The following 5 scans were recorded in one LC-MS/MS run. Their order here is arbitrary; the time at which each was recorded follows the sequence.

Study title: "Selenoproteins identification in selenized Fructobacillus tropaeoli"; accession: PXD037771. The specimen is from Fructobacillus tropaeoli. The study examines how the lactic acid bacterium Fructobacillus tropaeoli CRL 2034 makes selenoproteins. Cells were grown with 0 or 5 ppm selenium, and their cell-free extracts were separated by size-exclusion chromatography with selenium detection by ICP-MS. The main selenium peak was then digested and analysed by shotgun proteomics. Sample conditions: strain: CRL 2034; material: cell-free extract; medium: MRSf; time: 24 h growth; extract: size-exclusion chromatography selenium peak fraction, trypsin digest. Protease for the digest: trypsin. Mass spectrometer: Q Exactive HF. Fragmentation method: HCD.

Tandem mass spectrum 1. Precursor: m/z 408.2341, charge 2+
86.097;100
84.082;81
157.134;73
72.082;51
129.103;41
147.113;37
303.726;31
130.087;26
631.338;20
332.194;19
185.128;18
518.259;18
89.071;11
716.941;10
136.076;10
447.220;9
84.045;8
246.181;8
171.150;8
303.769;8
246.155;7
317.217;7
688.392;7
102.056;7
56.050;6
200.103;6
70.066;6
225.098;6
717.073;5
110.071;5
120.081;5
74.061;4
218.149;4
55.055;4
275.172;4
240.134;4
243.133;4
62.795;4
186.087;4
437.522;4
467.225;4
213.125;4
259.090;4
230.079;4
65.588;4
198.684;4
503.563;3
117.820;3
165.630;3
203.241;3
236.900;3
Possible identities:
- AIIADGGAK [99%]
Matched peaks: 84.08 Imm-K-NH3; 86.10 Imm-L/I; 129.10 y1-H2O; 130.09 y1-NH3; 147.11 y1; 157.13 a2; 185.13 b2; 186.09 int GGA; 218.15 y2; 230.08 int DGG; 275.17 y3; 332.19 y4; 447.22 y5; 518.26 y6; 631.34 y7
Eluted at 27.1 min

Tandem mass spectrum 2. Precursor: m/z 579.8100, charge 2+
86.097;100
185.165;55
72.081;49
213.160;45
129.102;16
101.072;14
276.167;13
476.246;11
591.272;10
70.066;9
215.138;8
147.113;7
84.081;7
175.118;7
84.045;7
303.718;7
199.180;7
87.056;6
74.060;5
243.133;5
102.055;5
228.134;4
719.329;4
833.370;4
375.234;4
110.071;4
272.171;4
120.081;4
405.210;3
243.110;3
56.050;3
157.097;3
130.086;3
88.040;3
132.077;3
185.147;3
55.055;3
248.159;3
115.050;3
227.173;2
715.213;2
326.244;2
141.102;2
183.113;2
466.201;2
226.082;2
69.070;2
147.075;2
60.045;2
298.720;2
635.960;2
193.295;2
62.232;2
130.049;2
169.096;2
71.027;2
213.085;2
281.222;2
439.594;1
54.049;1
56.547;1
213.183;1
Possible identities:
- VLLNQDAETR [99%]
Matched peaks: 72.08 Imm-V; 74.06 Imm-T; 84.05 Imm-E-H2O; 86.10 Imm-L/I; 87.06 Imm-N; 88.04 Imm-D; 101.07 Imm-Q; 102.06 Imm-E; 175.12 y1; 185.17 a2; 199.18 int LL-CO; 213.16 b2; 227.17 int LL; 228.13 int LN; 243.11 int NQ; 276.17 y2; 326.24 b3; 405.21 y3; 476.25 y4; 591.27 y5; 719.33 y6; 833.37 y7
Eluted at 32.4 min

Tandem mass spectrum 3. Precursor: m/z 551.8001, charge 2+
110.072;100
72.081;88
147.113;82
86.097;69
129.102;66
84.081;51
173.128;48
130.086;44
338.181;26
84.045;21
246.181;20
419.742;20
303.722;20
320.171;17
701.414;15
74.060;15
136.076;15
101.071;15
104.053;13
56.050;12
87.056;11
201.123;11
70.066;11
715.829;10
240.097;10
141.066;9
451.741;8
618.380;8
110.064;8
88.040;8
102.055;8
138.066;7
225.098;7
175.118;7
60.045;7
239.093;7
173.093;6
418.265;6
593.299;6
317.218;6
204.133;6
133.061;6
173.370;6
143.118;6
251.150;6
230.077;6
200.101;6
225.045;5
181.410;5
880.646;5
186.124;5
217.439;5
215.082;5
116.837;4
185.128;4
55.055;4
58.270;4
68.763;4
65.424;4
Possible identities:
- SLHM[Oxidation]TVTAVK [99%]
Matched peaks: 60.05 a1; 72.08 Imm-V; 74.06 Imm-T; 84.08 Imm-K-NH3; 86.10 Imm-L/I; 104.05 Imm-M; 110.07 Imm-H; 129.10 y1-H2O; 130.09 y1-NH3; 147.11 y1; 173.09 int TA; 173.13 a2; 201.12 b2; 246.18 y2; 251.15 int LH; 317.22 y3; 320.17 b3-H2O; 338.18 b3; 418.27 y4; 419.74 y8-CH4SO(2+); 451.74 y8(2+); 618.38 y6; 701.41 y7-CH4SO
Eluted at 29.4 min

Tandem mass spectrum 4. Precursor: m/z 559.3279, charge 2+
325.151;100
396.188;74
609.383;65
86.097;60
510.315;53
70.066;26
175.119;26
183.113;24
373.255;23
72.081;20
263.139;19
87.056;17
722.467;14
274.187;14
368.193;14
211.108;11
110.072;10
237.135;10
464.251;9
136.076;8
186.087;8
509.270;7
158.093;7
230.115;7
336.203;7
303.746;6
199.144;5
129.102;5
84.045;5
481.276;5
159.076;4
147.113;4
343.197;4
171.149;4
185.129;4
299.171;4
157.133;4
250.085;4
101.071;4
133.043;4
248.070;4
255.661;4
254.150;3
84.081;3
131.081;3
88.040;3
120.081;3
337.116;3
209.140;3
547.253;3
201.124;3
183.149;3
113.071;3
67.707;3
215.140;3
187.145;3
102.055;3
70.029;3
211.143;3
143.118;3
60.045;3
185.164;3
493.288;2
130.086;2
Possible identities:
- [Gln->pyro-Glu]-QVNAIVHVVR [99%]
Matched peaks: 72.08 Imm-V; 84.05 a1; 86.10 Imm-L/I; 87.06 Imm-N; 101.07 Imm-Q; 110.07 Imm-H; 157.13 int AI-CO; 158.09 y1-NH3; 171.15 int VV-CO; 175.12 y1; 183.11 a2; 185.13 int AI; 186.09 int NA; 199.14 int VV; 209.14 int VH-CO; 211.11 b2; 237.14 int VH; 274.19 y2; 299.17 int NAI; 325.15 b3; 336.20 int VHV; 368.19 a4; 373.26 y3; 396.19 b4; 481.28 a5; 493.29 y4-NH3; 509.27 b5; 510.32 y4; 609.38 y5; 722.47 y6
Eluted at 48.3 min

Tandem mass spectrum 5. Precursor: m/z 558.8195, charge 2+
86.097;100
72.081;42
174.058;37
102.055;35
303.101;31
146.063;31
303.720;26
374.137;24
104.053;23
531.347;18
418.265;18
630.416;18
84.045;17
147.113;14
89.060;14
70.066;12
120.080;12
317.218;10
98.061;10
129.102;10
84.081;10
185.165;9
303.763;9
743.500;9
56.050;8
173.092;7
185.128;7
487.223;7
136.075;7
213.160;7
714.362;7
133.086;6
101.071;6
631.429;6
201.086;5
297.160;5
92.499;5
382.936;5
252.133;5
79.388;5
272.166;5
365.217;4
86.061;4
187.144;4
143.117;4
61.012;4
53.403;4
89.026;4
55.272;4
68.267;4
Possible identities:
- [Acetyl]-MEALVLTGLK [99%]
Matched peaks: 72.08 Imm-V; 84.05 Imm-E-H2O; 84.08 Imm-K-NH3; 86.10 Imm-L/I; 102.06 Imm-E; 104.05 Imm-M; 129.10 y1-H2O; 146.06 a1; 147.11 y1; 173.09 int EA-CO; 174.06 b1; 185.13 int AL; 185.17 int LV-CO; 201.09 int EA; 213.16 int LV; 303.10 b2; 317.22 y3; 374.14 b3; 418.27 y4; 487.22 b4; 531.35 y5; 630.42 y6; 743.50 y7
Eluted at 76.5 min